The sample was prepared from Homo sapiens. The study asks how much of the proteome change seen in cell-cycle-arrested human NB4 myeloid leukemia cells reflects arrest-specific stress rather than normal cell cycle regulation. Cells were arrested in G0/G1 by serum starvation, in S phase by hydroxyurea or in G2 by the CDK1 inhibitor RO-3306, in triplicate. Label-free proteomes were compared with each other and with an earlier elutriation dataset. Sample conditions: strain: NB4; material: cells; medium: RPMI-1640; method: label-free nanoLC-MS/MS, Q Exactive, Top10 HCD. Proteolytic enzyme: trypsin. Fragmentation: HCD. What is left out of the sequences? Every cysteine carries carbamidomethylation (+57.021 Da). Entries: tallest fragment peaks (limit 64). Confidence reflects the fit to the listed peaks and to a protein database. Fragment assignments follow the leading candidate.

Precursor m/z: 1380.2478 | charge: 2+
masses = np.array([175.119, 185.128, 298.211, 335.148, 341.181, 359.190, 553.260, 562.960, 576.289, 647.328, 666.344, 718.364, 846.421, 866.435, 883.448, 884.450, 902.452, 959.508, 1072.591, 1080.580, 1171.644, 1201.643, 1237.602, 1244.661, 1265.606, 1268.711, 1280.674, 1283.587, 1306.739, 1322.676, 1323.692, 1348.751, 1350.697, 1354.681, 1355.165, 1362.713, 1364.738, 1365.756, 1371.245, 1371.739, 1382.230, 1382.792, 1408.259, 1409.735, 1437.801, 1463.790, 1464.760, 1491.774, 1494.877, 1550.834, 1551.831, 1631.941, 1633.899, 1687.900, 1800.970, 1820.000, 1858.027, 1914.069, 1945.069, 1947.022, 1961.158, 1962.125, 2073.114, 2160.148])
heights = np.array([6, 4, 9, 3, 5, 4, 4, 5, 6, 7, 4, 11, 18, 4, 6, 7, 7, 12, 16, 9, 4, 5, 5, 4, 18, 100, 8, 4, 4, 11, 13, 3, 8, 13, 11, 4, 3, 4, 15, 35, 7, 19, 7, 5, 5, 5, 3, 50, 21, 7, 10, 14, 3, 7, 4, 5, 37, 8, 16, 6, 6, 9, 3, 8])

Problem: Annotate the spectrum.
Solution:
175.12	y_1 +R
335.15	y_2 +C
576.29	y_4 +QL
647.33	y_5 +A
718.36	y_6 +A
846.42	y_7 +Q
959.51	y_8 +I
1072.59	y_9 +L
1171.64	y_10 +V
1268.71	y_11 +P
1494.88	y_13 +LL
1631.94	y_14 +H
1858.03	y_16 +PE
1945.07	y_17 +S
2073.11	y_18 +Q
2160.15	y_19 +S
1080.58	y_19^2
1244.66	y_22^2 +SLQ
1323.69	y_24^2 +SA
359.19	b_4
902.45	b_9
1265.61	b_12 +PEH
1491.77	b_14 +LL
1687.90	b_16 +PV
1800.97	b_17 +L
1914.07	b_18 +I
341.18	b_4-18
884.45	b_9-18
1371.25	parent-18^2
1371.74	parent-17^2

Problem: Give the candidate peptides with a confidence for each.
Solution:
  ISASLQSQSPEHLLPVLIQAAQLCR 99%